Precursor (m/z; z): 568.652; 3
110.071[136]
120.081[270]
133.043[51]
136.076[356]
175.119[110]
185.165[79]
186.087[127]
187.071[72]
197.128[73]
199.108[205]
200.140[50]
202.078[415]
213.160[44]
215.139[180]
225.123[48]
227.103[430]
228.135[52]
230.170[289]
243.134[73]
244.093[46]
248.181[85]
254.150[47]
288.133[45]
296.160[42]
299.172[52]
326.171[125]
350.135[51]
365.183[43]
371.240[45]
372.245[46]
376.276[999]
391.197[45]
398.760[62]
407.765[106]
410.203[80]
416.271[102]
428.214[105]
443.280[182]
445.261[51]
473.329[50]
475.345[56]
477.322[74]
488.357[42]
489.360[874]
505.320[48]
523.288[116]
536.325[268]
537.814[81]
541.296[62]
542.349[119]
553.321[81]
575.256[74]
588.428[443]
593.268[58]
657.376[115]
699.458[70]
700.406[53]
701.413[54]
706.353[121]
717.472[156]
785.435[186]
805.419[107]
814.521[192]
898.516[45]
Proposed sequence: ELANIYGEPEVLK[+229.1629]
Match confidence: 99%
PTMs: a TMT 6/10/11-plex tag on K13; Backbone bonds with an ion: 8 of 12; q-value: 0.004; Stretches of unproven order: E1-L2, A3-N4, Y6-E8
Ions assigned: 136.076 imm Y; 185.165 internal VL-CO; 186.087 internal AN; 187.071 internal GE; 199.108 internal EP-CO; 200.140 internal NI-CO; 213.160 internal VL; 215.139 a2; 225.123 b2-H2O; 227.103 internal EP; 228.135 internal NI; 230.170 tag ion; 243.134 b2; 296.160 b3-H2O; 299.172 internal LAN; 326.171 internal PEV; 350.135 internal YGE; 376.276 y1; 391.197 internal NIY; 398.760 y5-H2O++; 407.765 y5++; 410.203 b4-H2O; 428.214 b4; 489.360 y2; 523.288 b5-H2O; 541.296 b5; 588.428 y3; 699.458 y4-H2O; 717.472 y4; 814.521 y5

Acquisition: Sample species: Chryseobacterium sp. P567. Sample conditions: strain: WX1; material: cells; time: 24 h; medium: doxycycline degradation medium. The sample was digested using trypsin. Fragmentation: HCD; instrument: Orbitrap Exploris 480.